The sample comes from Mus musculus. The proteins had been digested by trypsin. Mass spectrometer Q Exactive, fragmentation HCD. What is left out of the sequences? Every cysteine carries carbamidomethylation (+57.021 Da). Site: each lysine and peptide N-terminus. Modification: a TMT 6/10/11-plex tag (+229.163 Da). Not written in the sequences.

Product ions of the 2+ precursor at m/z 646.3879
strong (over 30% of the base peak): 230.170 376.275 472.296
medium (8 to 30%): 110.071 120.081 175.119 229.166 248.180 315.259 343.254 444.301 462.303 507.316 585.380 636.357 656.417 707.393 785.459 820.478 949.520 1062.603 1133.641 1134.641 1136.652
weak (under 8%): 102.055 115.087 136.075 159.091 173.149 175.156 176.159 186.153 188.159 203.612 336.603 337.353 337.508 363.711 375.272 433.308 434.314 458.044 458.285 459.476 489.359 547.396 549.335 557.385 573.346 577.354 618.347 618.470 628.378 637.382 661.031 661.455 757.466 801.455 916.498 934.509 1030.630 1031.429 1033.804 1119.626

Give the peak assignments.
376.275 (y1 +K), 507.316 (y2 +M), 636.357 (y3 +E), 707.393 (y4 +A), 820.478 (y5 +L), 949.520 (y6 +E), 343.254 (b1 +L), 472.296 (b2 +E), 585.380 (b3 +L), 656.417 (b4 +A), 785.459 (b5 +E), 916.498 (b6 +M), 618.347 (y3-H2O), 315.259 (a1), 444.301 (a2), 557.385 (a3), 757.466 (a5), 637.382 (precursor-H2O++), 102.055 (Imm-E), 230.170 (whole tag)

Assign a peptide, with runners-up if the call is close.
LELAEMK
Est. probability: 0.99
Close rivals: none in contention